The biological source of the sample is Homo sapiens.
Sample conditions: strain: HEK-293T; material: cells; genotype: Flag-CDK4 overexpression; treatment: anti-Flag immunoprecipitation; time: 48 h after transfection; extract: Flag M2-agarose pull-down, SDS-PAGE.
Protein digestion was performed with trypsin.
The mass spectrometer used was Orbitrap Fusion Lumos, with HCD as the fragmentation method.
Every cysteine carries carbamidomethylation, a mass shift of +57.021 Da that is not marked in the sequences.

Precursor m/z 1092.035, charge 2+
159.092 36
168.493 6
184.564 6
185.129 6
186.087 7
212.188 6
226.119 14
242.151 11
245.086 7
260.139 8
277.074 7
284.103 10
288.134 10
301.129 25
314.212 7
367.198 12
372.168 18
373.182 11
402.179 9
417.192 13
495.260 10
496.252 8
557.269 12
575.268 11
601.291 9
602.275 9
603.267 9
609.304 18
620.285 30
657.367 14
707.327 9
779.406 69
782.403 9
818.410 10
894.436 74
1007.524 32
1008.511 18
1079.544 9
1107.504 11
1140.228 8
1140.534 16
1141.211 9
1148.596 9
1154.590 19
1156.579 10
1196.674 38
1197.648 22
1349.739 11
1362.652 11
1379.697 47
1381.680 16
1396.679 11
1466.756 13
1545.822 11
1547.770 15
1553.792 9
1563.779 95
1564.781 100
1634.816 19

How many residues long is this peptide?
Its length is 19 residues.

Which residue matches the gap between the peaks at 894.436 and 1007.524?
The gap comes to 113.088. The residue that fits is leucine or isoleucine (L/I), residue mass 113.084.

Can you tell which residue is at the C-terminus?
Lysine (K)

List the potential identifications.
FTWNAPSPQFIN[Deamidated]GINQGYK
ID confidence: 0.99

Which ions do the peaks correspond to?
1564.781: y14 iso1; 1563.779: y14; 894.436: y8; 779.406: y7; 1379.697: y12; 159.092: imm W; 1007.524: y9; 620.285: b5; 301.129: int. WN; 1154.590: y10; 1634.816: y15; 609.304: y5; 372.168: int. WNA; 226.119: int. PQ; 1466.756: y13; 417.192: b3-H2O; 367.198: y3; 1362.652: y12-NH3; 288.134: int. TW; 495.260: y4; 782.403: y14^2; 602.275: b5-H2O; 402.179: int. TWN; 603.267: b5-NH3; 260.139: int. TW-CO; 186.087: int. NA

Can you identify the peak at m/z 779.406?
Peak at m/z 779.406, assigned y7: the last 7 residues (GINQGYK), charge 1+.

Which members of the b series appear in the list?
b5.

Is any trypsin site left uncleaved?
It has none.

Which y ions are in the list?
y3, y4, y5, y7, y8, y9, y10, y12, y13, y14 and y15.